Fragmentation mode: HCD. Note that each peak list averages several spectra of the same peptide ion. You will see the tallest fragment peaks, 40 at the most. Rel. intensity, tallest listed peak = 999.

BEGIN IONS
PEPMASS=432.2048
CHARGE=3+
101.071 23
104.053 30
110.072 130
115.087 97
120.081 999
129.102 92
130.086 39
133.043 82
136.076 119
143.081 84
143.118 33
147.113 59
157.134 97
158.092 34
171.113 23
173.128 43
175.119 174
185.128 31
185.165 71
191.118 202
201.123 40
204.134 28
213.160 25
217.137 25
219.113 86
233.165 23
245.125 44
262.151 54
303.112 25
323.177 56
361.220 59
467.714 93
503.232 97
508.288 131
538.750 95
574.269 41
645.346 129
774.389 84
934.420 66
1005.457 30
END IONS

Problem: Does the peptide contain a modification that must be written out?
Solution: Yes, this peptide carries carbamidomethylation on C5.

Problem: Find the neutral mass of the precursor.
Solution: 1293.593 Da [(m/z − 1.00728) × 3].

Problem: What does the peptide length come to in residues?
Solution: 11 residues.

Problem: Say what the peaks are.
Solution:
175.119: y1 +R
262.151: y2 +S
361.220: y3 +V
508.288: y4 +F
645.346: y5 +H
323.177: y5^2+
774.389: y6 +E
1005.457: y8 +AC[Carbamidomethyl]
503.232: y8^2+
538.750: y9^2+ +A
574.269: y10^2+ +A
219.113: b2 +FA
158.092: y1-17
245.125: y2-17
191.118: a2
115.087: internal-AA-28
143.081: internal-AA
303.112: internal-AAC[Carbamidomethyl]
110.072: Imm-H
120.081: Imm-F
133.043: Imm-C(cam)

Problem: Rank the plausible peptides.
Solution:
#1 FAAAC[Carbamidomethyl]EHFVSR (confidence 99%)

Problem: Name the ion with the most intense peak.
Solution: The ion at m/z 120.081 is Imm-F, corresponding to the immonium ion of phenylalanine.

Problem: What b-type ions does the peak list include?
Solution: b2.

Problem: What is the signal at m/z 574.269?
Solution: That peak, m/z 574.269, is y10^2+: the last 10 residues (AAACEHFVSR), charge 2+.

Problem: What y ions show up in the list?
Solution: y1, y2, y3, y4, y5, y6, y8, y9 and y10.